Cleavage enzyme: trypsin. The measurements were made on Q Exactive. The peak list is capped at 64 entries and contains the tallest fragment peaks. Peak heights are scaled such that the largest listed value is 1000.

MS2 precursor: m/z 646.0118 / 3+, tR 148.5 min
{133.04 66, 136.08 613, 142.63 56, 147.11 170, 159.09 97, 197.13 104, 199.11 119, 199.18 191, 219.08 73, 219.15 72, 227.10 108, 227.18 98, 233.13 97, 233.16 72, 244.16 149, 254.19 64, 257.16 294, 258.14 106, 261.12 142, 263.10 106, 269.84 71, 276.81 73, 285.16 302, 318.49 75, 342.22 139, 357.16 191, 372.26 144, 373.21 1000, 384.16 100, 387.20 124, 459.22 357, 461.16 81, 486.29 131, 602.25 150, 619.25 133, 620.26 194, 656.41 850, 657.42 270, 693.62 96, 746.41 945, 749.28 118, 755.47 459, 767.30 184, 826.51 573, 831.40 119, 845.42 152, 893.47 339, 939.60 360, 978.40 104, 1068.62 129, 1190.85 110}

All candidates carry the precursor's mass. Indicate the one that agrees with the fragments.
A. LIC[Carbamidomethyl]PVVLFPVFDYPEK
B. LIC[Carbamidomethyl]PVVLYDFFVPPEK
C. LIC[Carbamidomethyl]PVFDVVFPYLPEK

Option C, LIC[Carbamidomethyl]PVFDVVFPYLPEK.

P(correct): 0.99
Annotated peaks:
| m/z | ion |
|---|---|
| 373.21 | y3 |
| 746.41 | y6 |
| 136.08 | immonium Y |
| 459.22 | int(PVFD) |
| 893.47 | y7 |
| 199.18 | a2 |
| 357.16 | int(C[Carbamidomethyl]PV) |
| 147.11 | y1 |
| 845.42 | b7 |
| 486.29 | y4 |
| 387.20 | b3 |
| 258.14 | y2-18 |
| 227.18 | b2 |
| 133.04 | immonium C(cam) |